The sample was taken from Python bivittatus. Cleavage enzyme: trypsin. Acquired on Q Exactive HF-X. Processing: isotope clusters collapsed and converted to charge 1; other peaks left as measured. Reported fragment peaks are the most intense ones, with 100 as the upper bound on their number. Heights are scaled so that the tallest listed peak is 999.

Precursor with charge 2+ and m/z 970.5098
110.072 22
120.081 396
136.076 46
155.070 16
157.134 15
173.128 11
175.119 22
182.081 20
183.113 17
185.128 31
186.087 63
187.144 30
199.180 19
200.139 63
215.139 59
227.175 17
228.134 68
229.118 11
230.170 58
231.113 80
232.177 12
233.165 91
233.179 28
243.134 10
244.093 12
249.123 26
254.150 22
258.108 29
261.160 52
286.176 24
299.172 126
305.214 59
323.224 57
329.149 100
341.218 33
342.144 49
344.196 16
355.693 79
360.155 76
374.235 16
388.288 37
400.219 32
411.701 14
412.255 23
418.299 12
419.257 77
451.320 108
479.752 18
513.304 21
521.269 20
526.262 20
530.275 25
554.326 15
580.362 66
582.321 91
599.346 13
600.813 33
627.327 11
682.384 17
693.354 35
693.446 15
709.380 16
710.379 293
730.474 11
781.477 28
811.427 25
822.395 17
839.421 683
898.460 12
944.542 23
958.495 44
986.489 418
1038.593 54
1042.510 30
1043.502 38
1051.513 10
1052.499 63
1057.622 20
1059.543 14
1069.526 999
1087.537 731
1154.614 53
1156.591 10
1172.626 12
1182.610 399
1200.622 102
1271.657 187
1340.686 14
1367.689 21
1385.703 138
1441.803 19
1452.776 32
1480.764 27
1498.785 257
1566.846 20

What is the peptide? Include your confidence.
{"[+304.2071]-NYQEFTLANIIFY": "99%"}

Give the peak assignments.
182.081 y1; 329.149 y2; 419.257 b1; 582.321 b2; 710.379 b3; 839.421 b4; 986.489 b5; 1087.537 b6; 1200.622 b7; 1271.657 b8; 1385.703 b9; 1498.785 b10; 1340.686 y11-H2O; 693.354 b3-NH3; 822.395 b4-NH3; 1069.526 b6-H2O; 1182.610 b7-H2O; 1367.689 b9-H2O; 1480.764 b10-H2O; 554.326 a2; 682.384 a3; 811.427 a4; 958.495 a5; 1059.543 a6; 1172.626 a7; 157.134 internal LA-CO; 185.128 internal LA; 186.087 internal AN; 187.144 internal TL-CO; 199.180 internal II-CO; 200.139 internal NI-CO; 215.139 internal TL; 227.175 internal II; 228.134 internal NI; 231.113 internal FT-H2O; 233.165 internal IF-CO; 249.123 internal FT; 258.108 internal QE; 261.160 internal IF; 286.176 internal TLA; 299.172 internal LAN; 341.218 internal NII; 400.219 internal TLAN; 412.255 internal LANI; 120.081 immonium F; 136.076 immonium Y; 305.214 cleaved tag

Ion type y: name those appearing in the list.
y1 and y2.

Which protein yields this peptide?
ATP synthase subunit gamma (ATP5F1C, A0A9F2R707), residues 204 to 216.